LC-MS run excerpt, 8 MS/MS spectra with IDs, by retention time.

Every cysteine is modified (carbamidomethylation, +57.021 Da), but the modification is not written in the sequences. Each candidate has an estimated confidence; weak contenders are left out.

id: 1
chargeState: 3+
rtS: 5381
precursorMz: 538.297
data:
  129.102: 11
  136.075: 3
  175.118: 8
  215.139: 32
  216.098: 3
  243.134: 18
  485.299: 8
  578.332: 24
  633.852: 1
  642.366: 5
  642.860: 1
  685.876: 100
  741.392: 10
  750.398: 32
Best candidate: IESQGEVQALNIRR
Probability correct: 0.90
Protein: Methyl-accepting chemotaxis transducer (PP_3557, Q88H08); Neutral mass: 1611.869 Da
Assignments:
175.118,y1
215.139,a2
216.098,internal SQ
243.134,b2
485.299,y8++
578.332,y10++
633.852,y11-NH3++
642.366,y11++
685.876,y12++
741.392,y13-H2O++
750.398,y13++

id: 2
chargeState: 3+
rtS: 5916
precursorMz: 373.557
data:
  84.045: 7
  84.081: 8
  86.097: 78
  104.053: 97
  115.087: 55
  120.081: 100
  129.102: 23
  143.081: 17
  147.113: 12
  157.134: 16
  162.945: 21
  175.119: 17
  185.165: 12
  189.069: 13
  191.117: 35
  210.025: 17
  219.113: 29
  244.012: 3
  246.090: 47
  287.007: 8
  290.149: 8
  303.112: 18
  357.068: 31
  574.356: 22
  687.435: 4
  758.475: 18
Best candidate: AAFAAIVEKAK
Probability correct: 0.99
Protein: Large ribosomal subunit protein bL20 (rplT, Q88K24); Neutral mass: 1117.649 Da
Assignments:
84.045,imm E-H2O
84.081,imm K-NH3
86.097,imm L/I
115.087,a2
120.081,imm F
129.102,y1-H2O
143.081,b2
147.113,y1
191.117,internal AF-CO
219.113,internal AF
290.149,b3
574.356,y5
687.435,y6
758.475,y7

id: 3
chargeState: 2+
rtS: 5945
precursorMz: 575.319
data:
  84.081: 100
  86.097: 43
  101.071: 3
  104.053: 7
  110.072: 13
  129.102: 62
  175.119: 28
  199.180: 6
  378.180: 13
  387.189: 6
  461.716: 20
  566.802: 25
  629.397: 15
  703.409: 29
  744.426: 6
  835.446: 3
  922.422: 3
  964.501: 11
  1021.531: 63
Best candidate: KGGYDLVLER
Probability correct: 0.90
Protein: Skp-like protein (PP_1600, Q88MH1); Neutral mass: 1148.623 Da
Assignments:
84.081,imm K-NH3
86.097,imm L/I
175.119,y1
566.802,prec-NH3++
629.397,y5
744.426,y6
964.501,y8
1021.531,y9

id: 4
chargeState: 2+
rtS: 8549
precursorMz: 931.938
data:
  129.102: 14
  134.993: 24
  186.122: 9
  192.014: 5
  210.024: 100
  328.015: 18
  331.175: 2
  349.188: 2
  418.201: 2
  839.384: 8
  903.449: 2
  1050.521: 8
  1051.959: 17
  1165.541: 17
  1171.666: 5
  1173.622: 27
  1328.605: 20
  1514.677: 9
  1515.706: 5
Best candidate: GKYWYDFELKDENR
Probability correct: 0.99
Protein: Adhesin (PP_0765, Q88PT3); Neutral mass: 1861.861 Da
Assignments:
186.122,b2
331.175,b3-H2O
349.188,b3
418.201,y3
839.384,y12++
903.449,y7
1050.521,y8
1165.541,y9
1328.605,y10
1514.677,y11

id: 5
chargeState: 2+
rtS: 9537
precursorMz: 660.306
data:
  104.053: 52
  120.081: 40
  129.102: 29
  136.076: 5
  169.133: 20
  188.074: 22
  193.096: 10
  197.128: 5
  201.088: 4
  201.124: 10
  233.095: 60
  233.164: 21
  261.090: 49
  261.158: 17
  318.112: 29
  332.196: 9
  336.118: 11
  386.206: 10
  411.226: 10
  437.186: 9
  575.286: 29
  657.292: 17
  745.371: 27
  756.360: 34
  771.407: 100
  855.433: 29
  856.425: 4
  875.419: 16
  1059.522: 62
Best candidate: MEGFVVMDYTK
Probability correct: 0.99
Protein: Alcohol dehydrogenase, zinc-containing (PP_1816, Q88LW1); Neutral mass: 1318.597 Da
Assignments:
104.053,imm M
120.081,imm F
129.102,y1-H2O
136.076,imm Y
233.095,a2
261.090,b2
318.112,b3
411.226,y3
657.292,y5
756.360,y6
855.433,y7
1059.522,y9

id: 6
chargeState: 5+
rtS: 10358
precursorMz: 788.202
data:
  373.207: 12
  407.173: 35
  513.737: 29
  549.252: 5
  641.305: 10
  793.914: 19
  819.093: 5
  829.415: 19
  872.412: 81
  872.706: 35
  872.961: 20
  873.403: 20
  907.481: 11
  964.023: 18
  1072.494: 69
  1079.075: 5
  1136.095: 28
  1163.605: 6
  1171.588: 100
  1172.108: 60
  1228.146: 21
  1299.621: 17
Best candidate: SYEHALGNPGASANIIANTEIQVGEEKVDVKDITPEK
Probability correct: 0.90
Protein: Imelysin-like domain-containing protein (PP_0913, Q88PD7); Neutral mass: 3935.974 Da
Assignments:
373.207,y3
513.737,b10++
549.252,b11++
793.914,y14++
819.093,y22+++
907.481,y16++
964.023,y17++
1079.075,y19++
1136.095,y20++
1171.588,y21++
1228.146,y22++

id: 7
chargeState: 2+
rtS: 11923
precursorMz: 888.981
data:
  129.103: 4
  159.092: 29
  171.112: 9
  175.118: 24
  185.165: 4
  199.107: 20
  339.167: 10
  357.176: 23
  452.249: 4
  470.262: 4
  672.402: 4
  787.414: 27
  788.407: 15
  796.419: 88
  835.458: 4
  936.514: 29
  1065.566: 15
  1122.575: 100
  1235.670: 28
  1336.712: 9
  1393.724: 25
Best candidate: LAPTGTLGETYAALLER selected as M+1
Probability correct: 0.90
Neutral mass: 1775.947 Da (M+1 peak)
Assignments:
171.112,internal LG
175.118,y1
199.107,internal PT
357.176,internal PTGT
470.262,internal PTGTL
672.402,y6
787.414,y15-H2O++
796.419,y15++
835.458,y7
936.514,y8
1065.566,y9
1122.575,y10
1235.670,y11
1336.712,y12
1393.724,y13

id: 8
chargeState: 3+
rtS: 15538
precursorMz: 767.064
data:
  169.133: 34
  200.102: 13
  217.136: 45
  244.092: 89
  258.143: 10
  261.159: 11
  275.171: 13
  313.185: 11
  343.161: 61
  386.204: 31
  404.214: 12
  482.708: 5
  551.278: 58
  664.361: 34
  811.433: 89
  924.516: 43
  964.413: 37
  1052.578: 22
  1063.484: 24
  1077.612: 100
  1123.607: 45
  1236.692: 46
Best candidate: IMDGSFANQVLAQIFLFEQK
Probability correct: 0.99
Protein: Adenosylhomocysteinase (ahcY, A5WA09); Neutral mass: 2298.170 Da
Assignments:
200.102,internal AQ
217.136,a2
258.143,y2-NH3
261.159,internal IF
275.171,y2
313.185,internal LAQ
386.204,y3-H2O
404.214,y3
551.278,y4
664.361,y5
811.433,y6
924.516,y7
964.413,b9
1052.578,y8
1063.484,b10
1123.607,y9
1236.692,y10

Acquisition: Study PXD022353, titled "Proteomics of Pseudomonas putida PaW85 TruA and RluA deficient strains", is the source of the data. The material is from Pseudomonas putida KT2440. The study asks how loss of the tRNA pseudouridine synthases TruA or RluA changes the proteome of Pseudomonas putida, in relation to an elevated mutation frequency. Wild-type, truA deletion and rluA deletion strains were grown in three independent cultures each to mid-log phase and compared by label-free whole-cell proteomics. The sample: strain: PaW85 (KT2440 isogenic); material: whole cells; genotype: wild type; medium: M9 glucose + casamino acids; time: mid-log phase. Digestion: trypsin. MS instrument: LTQ Orbitrap XL.